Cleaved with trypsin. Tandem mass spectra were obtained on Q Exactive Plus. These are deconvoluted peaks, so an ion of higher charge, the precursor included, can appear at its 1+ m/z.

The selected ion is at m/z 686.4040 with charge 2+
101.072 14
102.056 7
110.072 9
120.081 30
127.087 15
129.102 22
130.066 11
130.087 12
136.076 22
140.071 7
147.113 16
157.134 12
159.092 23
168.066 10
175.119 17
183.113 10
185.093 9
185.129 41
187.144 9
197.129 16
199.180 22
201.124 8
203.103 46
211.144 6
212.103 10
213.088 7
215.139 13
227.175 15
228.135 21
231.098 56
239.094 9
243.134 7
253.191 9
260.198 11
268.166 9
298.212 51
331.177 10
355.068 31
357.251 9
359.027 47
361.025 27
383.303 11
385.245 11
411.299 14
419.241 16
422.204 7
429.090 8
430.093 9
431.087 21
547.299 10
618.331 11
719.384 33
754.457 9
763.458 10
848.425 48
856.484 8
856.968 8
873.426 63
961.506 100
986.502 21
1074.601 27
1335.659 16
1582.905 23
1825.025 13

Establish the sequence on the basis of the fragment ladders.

A precursor at m/z 686.4040 with charge 2+ means a neutral mass of 1370.793 Da.

y ladder as read from the C-terminus, with water plus a proton (19.018) as the base:
y1 175.119: +156.101 = R
y3 419.241: +244.122 = a gap that may be F + P, or L/I + M (this step gives no order)
y4 547.299: +128.058 = Q
y5 618.331: +71.032 = A
y6 719.384: +101.053 = T
y7 848.425: +129.041 = E
y8 961.506: +113.081 = L/I
y9 1074.601: +113.095 = L/I
Subtracting the last y ion from MH+: 297.20 = an unassigned stretch

b fragments, read from the N-terminus, starting with one proton (1.007):
b2 185.129: +184.122 = a gap that may be A + L/I (this step gives no order)
b3 298.212: +113.083 = L/I
b4 411.299: +113.087 = L/I

Putting the steps together: (184.122 Da)LLLETAQ(244.122 Da)R. This is not a full sequence. Leu and Ile weigh the same, so both are written L.

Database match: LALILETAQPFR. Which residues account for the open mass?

- LA: calculated 184.121, observed 184.122
- PF: calculated 244.121, observed 244.122
Total: 1370.792 Da calculated, 1370.793 Da from the precursor.

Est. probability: 99%
Identified fragments: y1 175.12, y3 419.24, y4 547.30, y5 618.33, y6 719.38, y7 848.43, y8 961.51, y9 1074.60, b2 185.13, b3 298.21, b4 411.30, a2 157.13, a4 383.30, imm(Q) 101.07, imm(E) 102.06, imm(F) 120.08